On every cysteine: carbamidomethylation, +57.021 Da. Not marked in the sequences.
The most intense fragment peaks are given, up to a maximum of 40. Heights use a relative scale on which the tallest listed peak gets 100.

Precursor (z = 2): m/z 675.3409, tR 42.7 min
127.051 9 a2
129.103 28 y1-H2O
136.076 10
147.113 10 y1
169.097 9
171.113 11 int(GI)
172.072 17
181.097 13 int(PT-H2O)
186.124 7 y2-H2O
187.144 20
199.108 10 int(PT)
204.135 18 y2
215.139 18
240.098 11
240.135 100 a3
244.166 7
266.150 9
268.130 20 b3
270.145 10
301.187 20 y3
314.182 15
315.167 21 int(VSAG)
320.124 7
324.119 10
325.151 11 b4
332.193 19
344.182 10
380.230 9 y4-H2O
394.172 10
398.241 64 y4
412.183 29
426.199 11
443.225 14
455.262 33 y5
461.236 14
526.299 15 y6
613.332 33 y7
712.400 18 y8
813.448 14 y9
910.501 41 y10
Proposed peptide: N(-17.03)GIGDPTVSAGPPGK (low)
Observed mass: 1348.667 Da

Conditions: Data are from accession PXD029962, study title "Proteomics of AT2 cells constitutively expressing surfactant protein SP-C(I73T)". The sample was taken from Mus musculus. Peptides were produced with trypsin as the protease. Instrument used: Q Exactive HF. Fragmentation used: HCD.